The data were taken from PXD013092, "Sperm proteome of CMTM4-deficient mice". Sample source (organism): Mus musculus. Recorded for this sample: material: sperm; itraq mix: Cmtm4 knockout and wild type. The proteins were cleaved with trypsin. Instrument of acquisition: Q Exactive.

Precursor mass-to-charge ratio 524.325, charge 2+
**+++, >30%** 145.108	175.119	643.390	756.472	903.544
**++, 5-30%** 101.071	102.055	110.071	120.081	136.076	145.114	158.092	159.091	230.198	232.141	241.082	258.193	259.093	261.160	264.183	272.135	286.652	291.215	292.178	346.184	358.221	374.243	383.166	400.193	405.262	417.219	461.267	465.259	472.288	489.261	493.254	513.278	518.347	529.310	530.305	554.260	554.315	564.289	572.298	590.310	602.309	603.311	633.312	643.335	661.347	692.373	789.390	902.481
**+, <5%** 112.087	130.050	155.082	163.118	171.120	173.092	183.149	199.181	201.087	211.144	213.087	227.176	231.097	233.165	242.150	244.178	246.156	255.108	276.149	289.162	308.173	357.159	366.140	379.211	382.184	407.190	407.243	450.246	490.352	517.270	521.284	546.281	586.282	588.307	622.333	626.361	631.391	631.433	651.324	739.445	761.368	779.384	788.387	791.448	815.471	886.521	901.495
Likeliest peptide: (+144.10)-FILIQNR - confident
PTMs: an iTRAQ 4-plex tag on the N-terminus; Intensity explained: 34%; Bond coverage: 6 of 6; Source protein: AP-2 complex subunit sigma (Ap2s1, P62743); Location: 4-10
Annotated peaks:
ion	m/z
immonium Q	101.071
immonium R-NH3	112.087
immonium F	120.081
tag ion	145.108
y1-NH3	158.092
y1	175.119
a1	264.183
y2-NH3	272.135
y2	289.162
b1	292.178
y3-NH3	400.193
b2	405.262
y3	417.219
a3	490.352
y4-NH3	513.278
b3	518.347
y4	530.305
y5-NH3	626.361
b4	631.433
y5	643.390
y6-NH3	739.445
y6	756.472